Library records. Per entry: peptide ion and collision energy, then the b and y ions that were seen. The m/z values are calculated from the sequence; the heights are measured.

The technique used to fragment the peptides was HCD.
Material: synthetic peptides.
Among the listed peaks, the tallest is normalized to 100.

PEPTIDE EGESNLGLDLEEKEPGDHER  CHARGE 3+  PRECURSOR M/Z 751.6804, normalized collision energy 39
175.119[23%] <y1>; 187.071[13%] <b2>; 304.162[4%] <y2>; 316.114[2%] <b3>; 355.664[6%] <y6++>; 441.220[59%] <y3>; 484.233[1%] <y8++>; 556.247[2%] <y4>;
613.269[10%] <y5>; 613.276[10%] <y10++>; 669.818[2%] <y11++>; 710.322[100%] <y6>; 727.331[4%] <y12++>; 812.384[7%] <y14++>; 839.364[26%] <y7>; 967.459[20%] <y8>;
1096.502[16%] <y9>; 1225.544[11%] <y10>; 1338.628[6%] <y11>; 1453.655[4%] <y12>

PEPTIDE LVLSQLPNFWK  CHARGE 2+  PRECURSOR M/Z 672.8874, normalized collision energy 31
147.113[7%] <y1>; 213.160[83%] <b2>; 326.244[7%] <b3>; 333.192[14%] <y2>; 413.276[2%] <b4>; 480.261[10%] <y3>; 541.334[6%] <b5>; 594.303[4%] <y4>;
654.419[2%] <b6>; 691.356[100%] <y5>; 804.440[34%] <y6>; 932.499[13%] <y7>; 1019.531[67%] <y8>; 1132.615[62%] <y9>; 1231.683[3%] <y10>

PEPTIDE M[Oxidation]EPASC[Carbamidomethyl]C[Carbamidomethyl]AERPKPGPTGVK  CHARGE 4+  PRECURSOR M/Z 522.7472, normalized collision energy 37
147.113[27%] <y1>; 277.085[18%] <b2>; 303.203[10%] <y3>; 328.192[14%] <y7++>; 548.605[16%] <y15+++>; 558.325[12%] <y6>; 572.284[8%] <y16+++>; 604.635[34%] <y17+++>;
618.857[27%] <y12++>; 655.377[35%] <y7>; 698.872[42%] <y13++>; 778.887[26%] <y14++>; 822.403[100%] <y15++>; 857.922[74%] <y16++>

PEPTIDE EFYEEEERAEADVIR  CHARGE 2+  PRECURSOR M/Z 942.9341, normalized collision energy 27
175.119[38%] <y1>; 288.203[4%] <y2>; 387.271[100%] <y3>; 465.262[19%] <y8++>; 502.298[4%] <y4>; 529.783[26%] <y9++>; 573.336[25%] <y5>; 594.304[18%] <y10++>;
658.826[32%] <y11++>; 749.802[6%] <b12++>; 773.415[4%] <y7>; 878.413[43%] <y14++>; 929.516[12%] <y8>; 1312.533[18%] <b10>; 1498.597[43%] <b12>; 1710.749[7%] <b14>

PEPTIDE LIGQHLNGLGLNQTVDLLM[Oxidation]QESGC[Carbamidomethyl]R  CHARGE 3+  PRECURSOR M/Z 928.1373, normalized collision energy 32
175.119[25%] <y1>; 227.175[15%] <b2>; 335.150[12%] <y2>; 392.171[32%] <y3>; 442.173[14%] <y7++>; 479.203[86%] <y4>; 498.716[7%] <y8++>; 502.288[6%] <b10++>;
549.314[23%] <b5>; 608.246[50%] <y5>; 615.851[11%] <b12++>; 662.398[20%] <b6>; 679.881[19%] <b13++>; 730.404[22%] <b14++>; 736.304[71%] <y6>; 776.441[30%] <b7>;
833.463[26%] <b8>; 837.452[18%] <b16++>; 883.340[100%] <y7>; 946.547[49%] <b9>; 996.424[68%] <y8>; 1003.568[64%] <b10>; 1109.508[33%] <y9>; 1116.652[50%] <b11>;
1224.535[83%] <y10>; 1230.695[31%] <b12>; 1323.603[32%] <y11>; 1358.754[12%] <b13>; 1424.651[20%] <y12>; 1558.870[9%] <b15>; 1673.897[8%] <b16>

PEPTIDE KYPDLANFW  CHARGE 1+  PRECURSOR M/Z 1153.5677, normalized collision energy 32
205.097[26%] <y1>; 292.166[29%] <b2>; 352.166[28%] <y2>; 504.245[24%] <b4>; 688.366[34%] <b6>; 802.409[36%] <b7>; 862.409[100%] <y7>; 949.478[67%] <b8>;
1025.473[21%] <y8>

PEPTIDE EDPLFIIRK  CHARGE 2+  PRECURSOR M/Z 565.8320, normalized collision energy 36
147.113[2%] <y1>; 245.077[11%] <b2>; 303.214[5%] <y2>; 338.729[2%] <y5++>; 342.130[5%] <b3>; 395.271[4%] <y6++>; 416.298[14%] <y3>; 443.797[26%] <y7++>;
455.214[2%] <b4>; 501.311[1%] <y8++>; 529.382[35%] <y4>; 602.282[2%] <b5>; 676.450[100%] <y5>; 789.535[34%] <y6>; 886.587[28%] <y7>; 984.551[1%] <b8>;
1001.614[1%] <y8>

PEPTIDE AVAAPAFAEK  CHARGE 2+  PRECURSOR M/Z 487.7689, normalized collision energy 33
147.113[5%] <y1>; 171.113[65%] <b2>; 242.150[44%] <b3>; 276.155[6%] <y2>; 313.187[3%] <b4>; 331.679[24%] <y6++>; 347.193[17%] <y3>; 367.198[2%] <y7++>;
494.261[20%] <y4>; 565.298[10%] <y5>; 662.351[100%] <y6>; 733.388[24%] <y7>; 804.425[72%] <y8>; 903.493[1%] <y9>

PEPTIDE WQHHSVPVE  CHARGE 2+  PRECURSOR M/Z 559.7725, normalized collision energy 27
148.060[100%] <y1>; 247.129[11%] <y2>; 344.182[94%] <y3>; 388.185[8%] <b6++>; 436.712[48%] <b7++>; 452.204[6%] <b3>; 486.246[34%] <b8++>; 589.263[10%] <b4>;
676.295[10%] <b5>; 775.363[92%] <b6>; 804.400[20%] <y7>; 872.416[9%] <b7>; 971.485[25%] <b8>

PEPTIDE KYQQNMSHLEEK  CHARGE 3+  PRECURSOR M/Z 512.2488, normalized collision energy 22
147.113[13%] <y1>; 276.155[43%] <y2>; 292.166[4%] <b2>; 328.174[10%] <y5++>; 331.666[6%] <b5++>; 371.690[7%] <y6++>; 397.187[2%] <b6++>; 405.198[7%] <y3>;
420.224[3%] <b3>; 437.210[4%] <y7++>; 440.703[5%] <b7++>; 494.232[6%] <y8++>; 509.232[26%] <b8++>; 518.282[17%] <y4>; 548.283[4%] <b4>; 558.261[5%] <y9++>;
565.774[11%] <b9++>; 622.290[24%] <y10++>; 630.296[100%] <b10++>; 655.341[19%] <y5>; 662.326[16%] <b5>; 694.817[46%] <b11++>; 703.822[99%] <y11++>; 742.373[24%] <y6>;
793.366[6%] <b6>; 873.413[4%] <y7>; 880.398[5%] <b7>; 987.456[3%] <y8>; 1017.457[1%] <b8>

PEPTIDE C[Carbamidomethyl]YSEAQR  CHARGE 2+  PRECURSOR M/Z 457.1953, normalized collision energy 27
175.119[19%] <y1>; 324.101[9%] <b2>; 374.215[9%] <y3>; 411.133[5%] <b3>; 503.257[10%] <y4>; 590.289[100%] <y5>; 753.353[18%] <y6>